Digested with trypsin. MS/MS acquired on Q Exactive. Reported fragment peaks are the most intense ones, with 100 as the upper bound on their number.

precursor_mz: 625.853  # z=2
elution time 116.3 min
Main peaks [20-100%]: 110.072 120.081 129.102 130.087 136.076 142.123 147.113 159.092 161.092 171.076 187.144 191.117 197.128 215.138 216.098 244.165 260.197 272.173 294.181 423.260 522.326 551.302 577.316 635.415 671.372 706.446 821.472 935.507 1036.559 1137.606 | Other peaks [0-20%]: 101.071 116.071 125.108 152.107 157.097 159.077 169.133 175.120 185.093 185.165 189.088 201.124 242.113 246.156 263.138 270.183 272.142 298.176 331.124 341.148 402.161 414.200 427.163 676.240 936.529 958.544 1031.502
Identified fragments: 187.144: a2, 129.102: y1-H2O, 147.113: y1, 130.087: y1-NH3, 423.260: y3, 136.076: immonium Y, 1036.559: y9, 215.138: b2, 821.472: y7, 260.197: y2, 522.326: y4, 706.446: y6, 935.507: y8, 197.128: b2-H2O, 635.415: y5, 1137.606: y10, 216.098: internal TN, 402.161: internal TNDA, 414.200: internal NDAL, 263.138: internal VY, 331.124: internal TND, 298.176: b3-H2O
Putative IDs: {"LTTNDALVYLK": "99%"}
Theoretical neutral mass: 1249.6918 Da
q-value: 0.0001
Precursor neutral mass: 1249.691 Da
Stretches of unproven order: none